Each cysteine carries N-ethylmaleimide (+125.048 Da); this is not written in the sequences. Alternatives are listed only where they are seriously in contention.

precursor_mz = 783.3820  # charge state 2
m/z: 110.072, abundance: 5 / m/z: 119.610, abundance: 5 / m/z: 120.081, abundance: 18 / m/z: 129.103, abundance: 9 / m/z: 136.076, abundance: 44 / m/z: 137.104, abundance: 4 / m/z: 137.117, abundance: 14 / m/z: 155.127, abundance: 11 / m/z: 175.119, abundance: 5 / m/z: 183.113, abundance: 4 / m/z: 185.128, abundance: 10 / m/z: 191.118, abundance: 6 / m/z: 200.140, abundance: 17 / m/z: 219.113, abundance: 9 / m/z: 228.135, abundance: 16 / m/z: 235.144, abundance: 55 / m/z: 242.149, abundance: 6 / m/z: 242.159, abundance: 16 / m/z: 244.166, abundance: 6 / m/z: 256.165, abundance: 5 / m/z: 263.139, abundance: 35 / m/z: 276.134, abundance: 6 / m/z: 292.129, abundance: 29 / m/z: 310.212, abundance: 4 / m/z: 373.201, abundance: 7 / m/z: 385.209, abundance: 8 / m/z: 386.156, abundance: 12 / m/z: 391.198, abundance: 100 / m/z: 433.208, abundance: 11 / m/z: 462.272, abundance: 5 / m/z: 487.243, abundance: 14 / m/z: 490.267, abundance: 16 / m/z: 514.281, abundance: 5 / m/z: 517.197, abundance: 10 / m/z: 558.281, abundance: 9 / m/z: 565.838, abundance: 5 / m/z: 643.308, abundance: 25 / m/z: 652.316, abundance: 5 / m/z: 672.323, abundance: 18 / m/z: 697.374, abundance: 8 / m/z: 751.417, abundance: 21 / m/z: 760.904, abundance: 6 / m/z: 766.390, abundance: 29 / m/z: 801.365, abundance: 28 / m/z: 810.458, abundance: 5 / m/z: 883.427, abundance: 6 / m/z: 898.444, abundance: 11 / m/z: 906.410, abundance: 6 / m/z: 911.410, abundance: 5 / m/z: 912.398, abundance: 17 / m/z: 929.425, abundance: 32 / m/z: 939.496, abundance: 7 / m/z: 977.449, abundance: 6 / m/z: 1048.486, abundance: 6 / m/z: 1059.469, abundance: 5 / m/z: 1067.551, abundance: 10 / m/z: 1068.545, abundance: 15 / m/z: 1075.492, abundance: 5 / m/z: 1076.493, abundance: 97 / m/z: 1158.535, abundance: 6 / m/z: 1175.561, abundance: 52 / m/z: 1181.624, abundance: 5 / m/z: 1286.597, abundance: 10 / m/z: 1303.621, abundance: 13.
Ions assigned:
m/z 120.081: immonium F
m/z 136.076: immonium Y
m/z 137.117: y1-18
m/z 155.127: y1
m/z 200.140: internal QV-28
m/z 228.135: internal QV
m/z 235.144: a2
m/z 242.159: y2
m/z 263.139: b2
m/z 276.134: internal FQ
m/z 292.129: internal YQ
m/z 373.201: y3
m/z 391.198: b3
m/z 462.272: a4
m/z 487.243: y4
m/z 490.267: b4
m/z 558.281: y5
m/z 643.308: y11-18^2
m/z 652.316: y11^2
m/z 672.323: y6
m/z 801.365: y7
m/z 911.410: y8-18
m/z 912.398: y8-17
m/z 929.425: y8
m/z 1059.469: y9-17
m/z 1076.493: y9
m/z 1158.535: y10-17
m/z 1175.561: y10
m/z 1286.597: y11-17
m/z 1303.621: y11
Sequence: VYQVFQENANMSK[+8.0142]
Est. probability: 0.99
Next best: none close
Mods: a heavy SILAC label on K13
Residues whose order the peaks leave open: V1-Y2

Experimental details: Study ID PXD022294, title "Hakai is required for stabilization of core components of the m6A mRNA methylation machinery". The biological source of the sample is Drosophila melanogaster. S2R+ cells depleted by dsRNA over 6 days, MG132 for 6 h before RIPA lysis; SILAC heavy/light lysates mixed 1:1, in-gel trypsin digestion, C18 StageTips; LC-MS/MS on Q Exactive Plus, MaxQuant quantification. Experimental condition: strain: S2R+; material: cells; silac mix: Hakai knockdown (heavy) vs lacZ control knockdown (light), forward. The enzyme used for digestion was trypsin. Which instrument and fragmentation? Q Exactive Plus and HCD.